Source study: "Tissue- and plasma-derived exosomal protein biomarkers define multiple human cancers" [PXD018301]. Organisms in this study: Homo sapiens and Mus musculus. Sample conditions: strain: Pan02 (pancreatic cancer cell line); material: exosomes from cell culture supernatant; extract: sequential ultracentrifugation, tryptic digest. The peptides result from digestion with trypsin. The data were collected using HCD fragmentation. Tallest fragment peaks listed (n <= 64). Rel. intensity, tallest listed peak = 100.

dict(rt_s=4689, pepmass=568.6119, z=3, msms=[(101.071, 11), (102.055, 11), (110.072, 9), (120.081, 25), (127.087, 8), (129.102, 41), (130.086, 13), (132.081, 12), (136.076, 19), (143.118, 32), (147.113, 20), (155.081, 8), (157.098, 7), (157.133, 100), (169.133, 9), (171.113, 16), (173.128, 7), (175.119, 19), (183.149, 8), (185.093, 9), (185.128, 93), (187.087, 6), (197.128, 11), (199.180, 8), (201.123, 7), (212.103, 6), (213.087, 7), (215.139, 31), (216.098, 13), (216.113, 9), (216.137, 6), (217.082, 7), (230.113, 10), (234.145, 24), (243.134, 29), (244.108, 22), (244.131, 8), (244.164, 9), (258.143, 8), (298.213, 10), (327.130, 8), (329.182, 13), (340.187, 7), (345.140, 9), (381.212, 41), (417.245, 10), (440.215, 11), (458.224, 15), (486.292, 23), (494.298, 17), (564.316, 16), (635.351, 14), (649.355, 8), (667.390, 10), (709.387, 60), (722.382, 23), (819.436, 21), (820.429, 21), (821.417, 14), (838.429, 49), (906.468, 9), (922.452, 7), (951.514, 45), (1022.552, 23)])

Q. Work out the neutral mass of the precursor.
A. With 1.00728 as the proton mass, (m/z − 1.00728) × 3 = 1702.814 Da.

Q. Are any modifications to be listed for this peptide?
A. Negative.

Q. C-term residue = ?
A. R = arginine.

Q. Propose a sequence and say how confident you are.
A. GITQGPDESPSAFLER
Assignment confidence: high

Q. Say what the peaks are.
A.
101.071: immonium Q
102.055: immonium E
120.081: immonium F
143.118: a2
171.113: b2
175.119: y1
244.164: a3
417.245: y3
440.215: b5-17
564.316: y4
635.351: y5
722.382: y6
819.436: y7
906.468: y8

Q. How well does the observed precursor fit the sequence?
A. The theoretical value, m/z 568.6127, yields a relative error of -1.4 ppm.

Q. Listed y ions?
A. y1, y3, y4, y5, y6, y7 and y8.